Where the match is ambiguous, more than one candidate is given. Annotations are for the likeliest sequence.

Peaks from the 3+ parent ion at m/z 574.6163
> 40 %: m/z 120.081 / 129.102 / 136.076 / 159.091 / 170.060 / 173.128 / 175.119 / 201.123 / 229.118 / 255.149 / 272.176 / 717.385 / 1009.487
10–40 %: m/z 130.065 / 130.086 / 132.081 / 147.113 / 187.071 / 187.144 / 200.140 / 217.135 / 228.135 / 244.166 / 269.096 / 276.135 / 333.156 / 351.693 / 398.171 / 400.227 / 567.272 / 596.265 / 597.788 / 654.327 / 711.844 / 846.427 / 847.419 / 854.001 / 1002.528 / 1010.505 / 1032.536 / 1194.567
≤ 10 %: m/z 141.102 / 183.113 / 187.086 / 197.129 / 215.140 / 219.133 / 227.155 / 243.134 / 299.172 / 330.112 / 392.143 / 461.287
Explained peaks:
175.119 y1
717.385 y5
846.427 y6
1009.487 y7
1194.567 y9
597.788 y9²⁺
654.327 y10²⁺
711.844 y11²⁺
400.227 y3-NH3
272.176 a2
299.172 internal IGQ
136.076 imm(Y)
159.091 imm(W)
Match: WIDIGQYENWNKR, very high
Modifications: none | Molecular formula: C79H112N22O22 | Calculated mass: 1720.8322 Da | Mass error: -2.9 ppm | Explained intensity: 37% | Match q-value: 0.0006 | From protein: Probable phospholipid-transporting ATPase DNF3 (DNF3, Q12674) | Organism: Saccharomyces cerevisiae | Order taken from the database: W1-I2, G5-Q6, N9-K12

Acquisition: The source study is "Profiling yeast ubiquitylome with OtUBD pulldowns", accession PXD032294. The material is from Saccharomyces cerevisiae. Conditions of this sample: material: whole cell lysate, affinity pulldown eluate; medium: YPD; time: mid-exponential phase. Proteolytic enzyme: trypsin. The instrument was Q Exactive.